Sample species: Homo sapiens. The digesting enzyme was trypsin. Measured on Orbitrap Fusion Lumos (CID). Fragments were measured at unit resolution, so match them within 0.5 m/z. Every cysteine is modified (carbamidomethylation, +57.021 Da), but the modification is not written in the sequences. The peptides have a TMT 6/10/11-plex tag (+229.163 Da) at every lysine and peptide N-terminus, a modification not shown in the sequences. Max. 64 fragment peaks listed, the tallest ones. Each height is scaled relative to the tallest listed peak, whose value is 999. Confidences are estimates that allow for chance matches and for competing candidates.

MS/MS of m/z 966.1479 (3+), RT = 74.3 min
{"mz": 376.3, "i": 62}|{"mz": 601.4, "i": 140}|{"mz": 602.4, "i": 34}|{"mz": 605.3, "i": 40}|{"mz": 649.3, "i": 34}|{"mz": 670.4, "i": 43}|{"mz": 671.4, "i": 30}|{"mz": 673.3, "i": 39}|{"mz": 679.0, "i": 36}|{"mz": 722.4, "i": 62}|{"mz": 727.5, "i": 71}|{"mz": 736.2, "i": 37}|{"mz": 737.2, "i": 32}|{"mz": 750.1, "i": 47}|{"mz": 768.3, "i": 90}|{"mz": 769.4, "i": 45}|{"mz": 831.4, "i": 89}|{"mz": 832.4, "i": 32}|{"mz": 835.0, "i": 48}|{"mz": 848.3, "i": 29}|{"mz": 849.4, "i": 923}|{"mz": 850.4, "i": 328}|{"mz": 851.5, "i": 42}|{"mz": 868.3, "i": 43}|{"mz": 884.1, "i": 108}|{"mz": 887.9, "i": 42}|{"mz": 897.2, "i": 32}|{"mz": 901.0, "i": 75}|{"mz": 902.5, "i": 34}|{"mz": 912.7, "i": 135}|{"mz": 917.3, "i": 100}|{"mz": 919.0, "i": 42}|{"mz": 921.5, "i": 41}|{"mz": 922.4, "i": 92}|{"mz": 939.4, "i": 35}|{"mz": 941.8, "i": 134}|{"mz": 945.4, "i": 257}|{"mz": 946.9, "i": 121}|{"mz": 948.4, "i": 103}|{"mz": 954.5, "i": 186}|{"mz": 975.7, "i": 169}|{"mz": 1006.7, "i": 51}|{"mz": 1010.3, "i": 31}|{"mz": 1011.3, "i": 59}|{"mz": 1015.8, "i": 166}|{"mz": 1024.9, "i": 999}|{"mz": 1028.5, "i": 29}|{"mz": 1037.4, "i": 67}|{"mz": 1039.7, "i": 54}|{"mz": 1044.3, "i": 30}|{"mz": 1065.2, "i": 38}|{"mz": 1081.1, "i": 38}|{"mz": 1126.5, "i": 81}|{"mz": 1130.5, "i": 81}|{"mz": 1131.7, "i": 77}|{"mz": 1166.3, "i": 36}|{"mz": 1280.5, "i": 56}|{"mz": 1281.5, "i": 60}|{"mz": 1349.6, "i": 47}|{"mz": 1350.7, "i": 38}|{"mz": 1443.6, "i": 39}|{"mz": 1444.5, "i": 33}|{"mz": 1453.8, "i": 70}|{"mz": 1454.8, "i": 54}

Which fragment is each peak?
376.3 = y1 +K, 601.4 = y3 +PQ, 768.3 = y4 +S[Phospho], 954.5 = y6 +GE, 1126.5 = y8 +DG, 1443.6 = y11 +STE, 722.4 = y11++, 884.1 = y14++ +PLI, 1024.9 = y17++ +PPS, 1081.1 = y18++ +L, 649.3 = b4, 736.2 = b5 +S, 849.4 = b6 +L, 1130.5 = b9 +PPS, 1453.8 = b12 +PLI, 727.5 = b12++, 1065.2 = b19++, 670.4 = y4-H3PO4, 1028.5 = y8-H3PO4, 673.3 = y11-H3PO4++, 835.0 = y14-H3PO4++, 831.4 = b6-H2O, 975.7 = y17-H3PO4++ or y16++, 602.4 = y3 isotope, 769.4 = y4 isotope, 850.4 = b6 isotope, 1444.5 = y11 isotope, 1454.8 = b12 isotope

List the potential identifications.
1. QAGYSLPPSPLISTEDGGES[Phospho]PQK - confident, 99%

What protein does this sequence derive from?
Zinc finger homeobox protein 4 (ZFHX4, Q86UP3), residues 2659 to 2681.